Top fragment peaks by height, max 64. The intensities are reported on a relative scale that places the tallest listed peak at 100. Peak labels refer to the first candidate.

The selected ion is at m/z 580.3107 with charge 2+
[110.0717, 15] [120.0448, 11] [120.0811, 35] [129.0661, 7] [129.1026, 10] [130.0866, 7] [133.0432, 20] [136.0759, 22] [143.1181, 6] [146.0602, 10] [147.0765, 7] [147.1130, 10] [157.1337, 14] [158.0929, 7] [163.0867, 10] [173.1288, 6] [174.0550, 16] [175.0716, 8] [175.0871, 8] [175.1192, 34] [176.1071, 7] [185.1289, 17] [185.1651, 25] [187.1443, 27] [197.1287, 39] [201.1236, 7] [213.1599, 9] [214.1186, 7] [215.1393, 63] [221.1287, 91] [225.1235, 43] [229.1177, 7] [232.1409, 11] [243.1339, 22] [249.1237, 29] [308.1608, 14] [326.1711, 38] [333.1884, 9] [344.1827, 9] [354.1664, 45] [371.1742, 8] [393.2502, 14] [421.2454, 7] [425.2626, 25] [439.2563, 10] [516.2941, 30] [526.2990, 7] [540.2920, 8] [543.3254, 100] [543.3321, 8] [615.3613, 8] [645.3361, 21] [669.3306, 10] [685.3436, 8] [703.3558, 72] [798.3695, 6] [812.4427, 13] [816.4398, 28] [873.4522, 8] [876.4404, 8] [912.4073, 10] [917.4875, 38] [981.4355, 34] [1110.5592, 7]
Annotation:
175.1192 y1
232.1409 y2
333.1884 y3
543.3254 y5
703.3558 y6
816.4398 y7
917.4875 y8
243.1339 b2
344.1827 b3
158.0929 y1-NH3
526.2990 y5-NH3
685.3436 y6-H2O
225.1235 b2-H2O
326.1711 b3-H2O
439.2563 b4-H2O
215.1393 a2
371.1742 internal-LC(+57.02)P
133.0432 C(cam) immonium
Candidates:
1. ELTLC(+57.02)PLTGR (0.99)
Calculated monoisotopic mass: 1158.6067 Da; Error: +0.1 ppm; Intensity explained: 42%; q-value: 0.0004; Residues whose order the peaks leave open: E1-L2, P6-L7

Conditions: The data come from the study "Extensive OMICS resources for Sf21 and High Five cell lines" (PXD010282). Organisms in this study: Spodoptera frugiperda and Trichoplusia ni. Experimental condition: strain: Sf21; material: cells; extract: tryptic peptides, high pH reversed-phase prefractionated; method: MaxQuant Andromeda peak list, HCD FTMS. Peptides were produced with trypsin as the protease. Charge deconvolution was applied to those fragments whose charge was readable.